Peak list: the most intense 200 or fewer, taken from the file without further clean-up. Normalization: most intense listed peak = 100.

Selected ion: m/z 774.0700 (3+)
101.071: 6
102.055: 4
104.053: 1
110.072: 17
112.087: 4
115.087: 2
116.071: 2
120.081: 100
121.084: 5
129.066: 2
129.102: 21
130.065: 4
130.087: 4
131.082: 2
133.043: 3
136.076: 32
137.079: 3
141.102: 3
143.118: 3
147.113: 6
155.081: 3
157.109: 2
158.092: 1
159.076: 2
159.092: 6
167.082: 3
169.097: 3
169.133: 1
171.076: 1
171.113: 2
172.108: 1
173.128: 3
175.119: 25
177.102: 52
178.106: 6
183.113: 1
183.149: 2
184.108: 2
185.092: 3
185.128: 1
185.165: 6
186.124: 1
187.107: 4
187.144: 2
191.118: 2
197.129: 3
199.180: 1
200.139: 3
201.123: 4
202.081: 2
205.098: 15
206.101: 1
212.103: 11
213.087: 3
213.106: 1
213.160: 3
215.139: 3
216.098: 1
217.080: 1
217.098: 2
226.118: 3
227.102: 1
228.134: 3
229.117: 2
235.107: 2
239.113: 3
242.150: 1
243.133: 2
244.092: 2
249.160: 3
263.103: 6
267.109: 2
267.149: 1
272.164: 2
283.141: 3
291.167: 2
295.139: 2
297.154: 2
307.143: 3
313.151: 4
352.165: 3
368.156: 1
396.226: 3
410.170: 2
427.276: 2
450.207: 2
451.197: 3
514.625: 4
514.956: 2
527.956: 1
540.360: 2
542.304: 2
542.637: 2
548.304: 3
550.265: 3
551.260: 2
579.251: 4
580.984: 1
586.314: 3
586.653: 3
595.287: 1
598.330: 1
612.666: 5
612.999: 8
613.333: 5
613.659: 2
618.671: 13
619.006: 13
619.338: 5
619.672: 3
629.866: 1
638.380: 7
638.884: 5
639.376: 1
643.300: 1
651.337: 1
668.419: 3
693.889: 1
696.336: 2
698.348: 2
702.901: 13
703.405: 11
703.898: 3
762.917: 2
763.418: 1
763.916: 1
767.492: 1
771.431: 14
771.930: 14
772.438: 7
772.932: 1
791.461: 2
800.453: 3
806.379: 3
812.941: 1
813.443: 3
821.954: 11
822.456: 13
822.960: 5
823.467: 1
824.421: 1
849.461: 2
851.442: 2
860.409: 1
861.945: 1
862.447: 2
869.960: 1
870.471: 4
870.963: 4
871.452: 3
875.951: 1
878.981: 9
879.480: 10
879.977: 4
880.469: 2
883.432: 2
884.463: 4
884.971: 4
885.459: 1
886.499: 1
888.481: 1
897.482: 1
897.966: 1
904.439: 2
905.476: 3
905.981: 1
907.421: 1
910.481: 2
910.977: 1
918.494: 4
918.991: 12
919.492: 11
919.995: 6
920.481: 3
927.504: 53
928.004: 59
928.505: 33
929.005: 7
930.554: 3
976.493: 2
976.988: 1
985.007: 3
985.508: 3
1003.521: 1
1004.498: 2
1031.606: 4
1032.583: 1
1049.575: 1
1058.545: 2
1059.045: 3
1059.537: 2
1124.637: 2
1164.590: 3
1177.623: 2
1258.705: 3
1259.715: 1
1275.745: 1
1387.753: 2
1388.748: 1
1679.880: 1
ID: GFFDPNTHENLTYVQLLRR, 0.99
Modified residues: none
Mass error: +5.2 ppm
Explained intensity: 68%
Bond coverage: 9 of 18
Protein: Epiplakin (EPPK1, P58107)
Organism: Homo sapiens
Measured neutral mass: 2319.188 Da
Assignments: 101.071 = immonium Q | 102.055 = immonium E | 110.072 = immonium H | 112.087 = immonium R-NH3 | 120.081 = immonium F | 121.084 = immonium F 13C | 136.076 = immonium Y | 137.079 = immonium Y 13C | 157.109 = y1-H2O | 158.092 = y1-NH3 | 175.119 = y1 | 177.102 = a2 | 178.106 = a2 13C | 184.108 = internal PN-CO | 185.092 = internal DP-CO | 187.144 = internal LT-CO | 197.129 = internal LT-H2O | 200.139 = internal NL-CO | 205.098 = b2 | 206.101 = b2 13C | 212.103 = internal PN | 213.087 = internal DP | 213.106 = internal PN 13C | 215.139 = internal LT | 216.098 = internal NT | 228.134 = internal NL | 235.107 = internal FD-CO | 239.113 = internal TH | 242.150 = internal QL | 244.092 = internal EN | 263.103 = internal FD | 267.109 = internal HE | 295.139 = internal PNT-H2O | 313.151 = internal PNT | 352.165 = b3 | 368.156 = internal THE | 410.170 = internal FFD | 427.276 = y3-NH3 | 450.207 = internal PNTH | 540.360 = y4-NH3 | 579.251 = internal PNTHE | 629.866 = y10-NH3++ | 638.380 = y10++ | 638.884 = y10++ 13C | 668.419 = y5-NH3 | 702.901 = y11++ | 703.405 = y11++ 13C | 762.917 = y12-NH3++ | 763.418 = y12-NH3++ 13C | 763.916 = y12-NH3++ 13C2 | 767.492 = y6-NH3 | 771.431 = y12++ | 771.930 = y12++ 13C | 772.438 = y12++ 13C2 | 772.932 = y12++ 13C3 | 813.443 = y13-NH3++ | 821.954 = y13++ | 822.456 = y13++ 13C | 822.960 = y13++ 13C2 | 823.467 = y13++ 13C3 | 870.471 = y14-NH3++ | 878.981 = y14++ | 879.480 = y14++ 13C | 879.977 = y14++ 13C2 | 918.494 = y15-H2O++ | 918.991 = y15-NH3++ | 919.492 = y15-NH3++ 13C | 919.995 = y15-NH3++ 13C2 | 927.504 = y15++ | 928.004 = y15++ 13C | 928.505 = y15++ 13C2 | 929.005 = y15++ 13C3 | 930.554 = y7-NH3 | 985.007 = y16++ | 985.508 = y16++ 13C | 1031.606 = y8-NH3 | 1058.545 = y17++ | 1059.045 = y17++ 13C | 1059.537 = y17++ 13C2 | 1275.745 = y10

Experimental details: Organism(s): Homo sapiens. The sample: strain: ZR-75-1; material: cultured breast cancer cells; health: breast carcinoma cell line; method: label-free LC-MS/MS, Q Exactive. Enzyme used for proteolysis: trypsin. MS/MS fragmentation: HCD.